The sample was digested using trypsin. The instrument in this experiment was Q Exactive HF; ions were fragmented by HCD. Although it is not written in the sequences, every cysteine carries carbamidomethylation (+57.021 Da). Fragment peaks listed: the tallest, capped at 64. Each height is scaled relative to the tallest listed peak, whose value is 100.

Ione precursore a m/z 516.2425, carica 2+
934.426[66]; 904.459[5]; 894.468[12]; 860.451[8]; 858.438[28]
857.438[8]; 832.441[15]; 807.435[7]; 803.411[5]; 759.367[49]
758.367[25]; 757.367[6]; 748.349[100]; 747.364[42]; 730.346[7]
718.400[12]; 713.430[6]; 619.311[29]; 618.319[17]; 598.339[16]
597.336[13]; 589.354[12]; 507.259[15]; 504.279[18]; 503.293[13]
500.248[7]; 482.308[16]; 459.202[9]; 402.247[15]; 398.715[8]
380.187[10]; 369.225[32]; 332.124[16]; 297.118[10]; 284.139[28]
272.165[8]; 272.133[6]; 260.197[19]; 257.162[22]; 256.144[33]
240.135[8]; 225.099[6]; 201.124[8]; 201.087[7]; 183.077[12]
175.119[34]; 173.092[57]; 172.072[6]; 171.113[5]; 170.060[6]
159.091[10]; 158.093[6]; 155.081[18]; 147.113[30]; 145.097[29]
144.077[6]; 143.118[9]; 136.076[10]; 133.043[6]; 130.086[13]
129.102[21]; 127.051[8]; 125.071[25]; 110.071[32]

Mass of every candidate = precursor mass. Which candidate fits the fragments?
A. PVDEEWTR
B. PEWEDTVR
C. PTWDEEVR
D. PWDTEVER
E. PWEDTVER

Result: E, PWEDTVER.

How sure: very strong
Peaks accounted for:
| m/z | ion |
|---|---|
| 158.093 | y(1)-NH3 |
| 159.091 | imm. W |
| 175.119 | y(1) |
| 256.144 | a(2) |
| 284.139 | b(2) |
| 459.202 | y(7)-NH3++ |
| 504.279 | y(4) |
| 619.311 | y(5) |
| 730.346 | y(6)-H2O |
| 748.349 | y(6) |
| 934.426 | y(7) |